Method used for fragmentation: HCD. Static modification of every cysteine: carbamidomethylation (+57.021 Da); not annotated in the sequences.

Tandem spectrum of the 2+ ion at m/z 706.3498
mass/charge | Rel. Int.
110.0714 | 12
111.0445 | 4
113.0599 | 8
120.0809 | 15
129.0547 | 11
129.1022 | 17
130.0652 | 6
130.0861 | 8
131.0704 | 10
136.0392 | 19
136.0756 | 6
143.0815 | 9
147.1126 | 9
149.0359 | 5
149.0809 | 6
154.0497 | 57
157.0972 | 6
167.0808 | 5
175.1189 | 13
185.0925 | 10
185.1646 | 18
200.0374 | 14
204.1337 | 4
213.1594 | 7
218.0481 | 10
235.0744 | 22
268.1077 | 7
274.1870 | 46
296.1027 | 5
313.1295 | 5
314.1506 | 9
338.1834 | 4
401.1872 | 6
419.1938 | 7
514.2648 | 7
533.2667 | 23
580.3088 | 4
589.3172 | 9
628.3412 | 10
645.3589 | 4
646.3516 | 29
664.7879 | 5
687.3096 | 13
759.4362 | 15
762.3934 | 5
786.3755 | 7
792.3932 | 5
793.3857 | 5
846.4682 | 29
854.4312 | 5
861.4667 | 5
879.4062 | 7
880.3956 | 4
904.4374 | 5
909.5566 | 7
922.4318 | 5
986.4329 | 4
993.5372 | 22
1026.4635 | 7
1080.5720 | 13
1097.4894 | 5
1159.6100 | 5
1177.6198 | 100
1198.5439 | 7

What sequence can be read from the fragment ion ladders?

Converting the precursor at m/z 706.3498 (2+) to neutral mass gives 1410.685 Da.

The y ladder begins at 19.018 (water plus a proton) and is read from the C-terminus:
y1 175.1189: +156.1011 = R
y2 274.1870: +99.0681 = V
y 533.2667: +259.0797 = a gap that could be C(+57.02) + V, or M + Q
y 646.3516: +113.0849 = L/I
y 759.4362: +113.0846 = L/I
y 846.4682: +87.0320 = S
y 993.5372: +147.0690 = F
y 1080.5720: +87.0348 = S
y 1177.6198: +97.0478 = P
Between the last y ion and the whole peptide (MH+): 234.07 = a gap that could be M(+15.99) + S

These steps get as far as {234.07}PSFSLL{259.0797}VR, leaving the gaps open. L stands for leucine or isoleucine, which have the same mass.

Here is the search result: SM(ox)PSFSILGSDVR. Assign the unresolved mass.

SM(ox) weighs 234.067, for the gap of 234.07.
GSD weighs 259.080, for the gap of 259.0797.
Peptide mass: 1410.681 Da (calculated).

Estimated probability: 99%
Peak assignments: 120.0809 (imm(F)) | 157.0972 (int. PS-CO) | 167.0808 (int. PS-H2O) | 175.1189 (y1) | 185.0925 (int. PS) | 235.0744 (b2) | 274.1870 (y2) | 419.1938 (int. PSFS) | 533.2667 (y5) | 580.3088 (y11-H2O++) | 589.3172 (y11++) | 628.3412 (y6-H2O) | 645.3589 (int. PSFSIL) | 646.3516 (y6) | 759.4362 (y7) | 846.4682 (y8) | 993.5372 (y9) | 1080.5720 (y10) | 1159.6100 (y11-H2O) | 1177.6198 (y11)